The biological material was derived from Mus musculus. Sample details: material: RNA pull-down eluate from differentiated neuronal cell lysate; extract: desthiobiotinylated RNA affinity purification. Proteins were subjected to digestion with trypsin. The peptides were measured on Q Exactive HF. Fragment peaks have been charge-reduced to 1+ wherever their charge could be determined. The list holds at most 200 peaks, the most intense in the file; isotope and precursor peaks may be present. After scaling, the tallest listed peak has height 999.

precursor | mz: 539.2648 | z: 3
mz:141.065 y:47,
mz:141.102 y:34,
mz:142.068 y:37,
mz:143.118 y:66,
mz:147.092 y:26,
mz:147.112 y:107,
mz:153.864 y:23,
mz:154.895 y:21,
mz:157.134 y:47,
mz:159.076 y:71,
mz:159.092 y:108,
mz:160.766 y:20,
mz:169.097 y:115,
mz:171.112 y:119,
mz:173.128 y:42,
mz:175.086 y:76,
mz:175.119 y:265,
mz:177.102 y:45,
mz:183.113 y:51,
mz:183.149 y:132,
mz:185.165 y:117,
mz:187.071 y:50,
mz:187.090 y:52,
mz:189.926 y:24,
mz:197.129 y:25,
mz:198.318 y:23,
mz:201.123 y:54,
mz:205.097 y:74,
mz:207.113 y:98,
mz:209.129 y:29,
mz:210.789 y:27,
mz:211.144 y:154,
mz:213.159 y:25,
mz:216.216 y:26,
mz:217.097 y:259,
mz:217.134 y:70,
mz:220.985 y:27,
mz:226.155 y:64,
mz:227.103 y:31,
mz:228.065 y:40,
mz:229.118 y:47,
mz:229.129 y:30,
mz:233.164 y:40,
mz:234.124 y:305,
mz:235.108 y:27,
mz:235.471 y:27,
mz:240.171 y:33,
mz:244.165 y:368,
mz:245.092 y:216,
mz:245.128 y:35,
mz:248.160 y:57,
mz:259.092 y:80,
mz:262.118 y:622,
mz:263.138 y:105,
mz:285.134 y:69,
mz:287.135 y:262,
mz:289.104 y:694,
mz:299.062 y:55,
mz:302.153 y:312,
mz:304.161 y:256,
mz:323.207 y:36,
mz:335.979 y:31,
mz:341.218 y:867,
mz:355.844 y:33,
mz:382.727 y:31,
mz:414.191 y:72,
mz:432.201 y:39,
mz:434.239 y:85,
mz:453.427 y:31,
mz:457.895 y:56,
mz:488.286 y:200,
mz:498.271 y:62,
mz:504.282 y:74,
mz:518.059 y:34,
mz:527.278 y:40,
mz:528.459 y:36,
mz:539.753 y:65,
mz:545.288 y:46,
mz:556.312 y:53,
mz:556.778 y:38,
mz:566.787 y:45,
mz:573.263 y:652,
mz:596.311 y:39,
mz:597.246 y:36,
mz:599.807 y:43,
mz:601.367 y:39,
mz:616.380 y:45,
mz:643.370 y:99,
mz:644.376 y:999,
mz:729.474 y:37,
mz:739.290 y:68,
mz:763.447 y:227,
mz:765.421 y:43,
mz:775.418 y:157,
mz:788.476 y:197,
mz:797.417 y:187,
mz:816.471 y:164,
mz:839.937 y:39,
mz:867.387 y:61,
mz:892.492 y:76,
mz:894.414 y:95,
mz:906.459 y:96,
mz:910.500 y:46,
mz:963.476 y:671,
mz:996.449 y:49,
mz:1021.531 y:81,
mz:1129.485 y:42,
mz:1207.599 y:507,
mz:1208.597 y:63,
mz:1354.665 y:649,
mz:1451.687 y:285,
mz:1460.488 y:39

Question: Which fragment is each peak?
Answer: [(147.112, "y1"), (244.165, "y2"), (341.218, "y3"), (171.112, "y3 2+"), (488.286, "y4"), (616.380, "y5"), (763.447, "y6"), (892.492, "y7"), (1021.531, "y8"), (1207.599, "y10"), (1354.665, "y11"), (262.118, "b2"), (226.155, "y2-H2O"), (323.207, "y3-H2O"), (566.787, "y9-H2O 2+"), (245.092, "b2-NH3"), (234.124, "a2"), (1208.597, "y10 isotope")]

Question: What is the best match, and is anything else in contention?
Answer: FNFGEEEFKFPPK (0.99)

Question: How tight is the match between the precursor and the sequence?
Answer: +0.4 ppm, based on a calculated m/z of 539.2646.